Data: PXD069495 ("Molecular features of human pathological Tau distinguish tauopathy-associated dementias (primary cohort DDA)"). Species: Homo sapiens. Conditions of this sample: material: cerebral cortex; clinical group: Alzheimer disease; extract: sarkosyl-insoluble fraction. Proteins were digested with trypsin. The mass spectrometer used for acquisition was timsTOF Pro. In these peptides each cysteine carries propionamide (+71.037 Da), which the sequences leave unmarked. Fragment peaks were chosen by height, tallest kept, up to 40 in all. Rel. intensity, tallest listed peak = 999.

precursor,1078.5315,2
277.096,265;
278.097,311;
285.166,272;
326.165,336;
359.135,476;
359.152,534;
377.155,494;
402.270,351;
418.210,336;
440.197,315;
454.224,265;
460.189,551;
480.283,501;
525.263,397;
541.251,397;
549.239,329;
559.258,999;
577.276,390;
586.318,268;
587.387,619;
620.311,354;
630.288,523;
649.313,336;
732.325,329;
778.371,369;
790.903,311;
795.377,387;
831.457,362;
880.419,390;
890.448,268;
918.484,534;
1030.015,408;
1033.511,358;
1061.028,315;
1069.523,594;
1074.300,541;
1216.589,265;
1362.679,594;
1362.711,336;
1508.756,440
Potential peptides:
  TCTTVAFTQVN(+0.98)SEDKGALAK, fairly confident, 90%
Molecular formula: C91H150N24O34S | Calculated monoisotopic mass: 2155.0467 Da | Mass error: +0.8 ppm | Matched intensity: 45% | Cleavages seen: 9 of 19 | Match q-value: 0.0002 | Species: Homo sapiens | Stretches of unproven order: T1-T3, T4-V5, T8-V10, E13-D14, K15-G16, A17-K20
Explained peaks: {"402.270": "y4", "587.387": "y6 +KG", "831.457": "y8 +ED", "918.484": "y9 +S", "1033.511": "y10 +N(+0.98)", "1508.756": "y14", "890.448": "y17^2 +TVA", "377.155": "b3 +TCT", "577.276": "b5 +TV", "795.377": "b7 +AF", "359.135": "b3-H2O", "460.189": "b4-H2O", "559.258": "b5-H2O", "630.288": "b6-H2O", "1069.523": "precursor-H2O^2"}